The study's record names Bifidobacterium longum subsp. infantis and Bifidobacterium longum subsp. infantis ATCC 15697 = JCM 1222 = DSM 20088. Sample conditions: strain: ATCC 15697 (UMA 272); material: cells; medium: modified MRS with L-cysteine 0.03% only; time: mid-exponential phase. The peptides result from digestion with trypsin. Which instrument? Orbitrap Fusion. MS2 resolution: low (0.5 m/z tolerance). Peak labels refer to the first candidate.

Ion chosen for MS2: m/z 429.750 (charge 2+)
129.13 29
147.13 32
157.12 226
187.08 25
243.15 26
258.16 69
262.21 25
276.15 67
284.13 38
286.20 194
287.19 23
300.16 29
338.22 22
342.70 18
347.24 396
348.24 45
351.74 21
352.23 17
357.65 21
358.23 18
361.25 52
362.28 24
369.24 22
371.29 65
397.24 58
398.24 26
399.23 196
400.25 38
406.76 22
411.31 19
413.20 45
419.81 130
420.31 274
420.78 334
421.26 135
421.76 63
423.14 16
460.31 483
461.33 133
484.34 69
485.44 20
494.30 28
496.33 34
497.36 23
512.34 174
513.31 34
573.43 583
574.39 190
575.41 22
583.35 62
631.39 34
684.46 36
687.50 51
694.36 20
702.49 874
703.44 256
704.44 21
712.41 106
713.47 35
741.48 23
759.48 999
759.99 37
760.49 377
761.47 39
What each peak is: 147.13 [y1+] | 157.12 [b2+] | 276.15 [y2+] | 286.20 [b3+] | 347.24 [y3+] | 351.74 [y6++] | 399.23 [b4+] | 400.25 [b4+ isotope] | 420.78 [precursor-H2O++] | 460.31 [y4+] | 461.33 [y4+ isotope] | 484.34 [a5+] | 494.30 [b5-H2O+] | 512.34 [b5+] | 513.31 [b5+ isotope] | 573.43 [y5+] | 574.39 [y5+ isotope] | 583.35 [b6+] | 694.36 [b7-H2O+] | 702.49 [y6+] | 703.44 [y6+ isotope] | 712.41 [b7+] | 713.47 [b7+ isotope] | 741.48 [y7-H2O+] | 759.48 [y7+]
Match: VGELIAEK
Est. probability: 99%
Chemical formula: C38H67N9O13
Theoretical neutral mass: 857.4858 Da
Intensity explained: 73%
Protein: Large ribosomal subunit protein uL18 (rplR, B7GNC4)
Species: Bifidobacterium longum
Observed mass: 857.485 Da
Order not fixed by the main ion series: none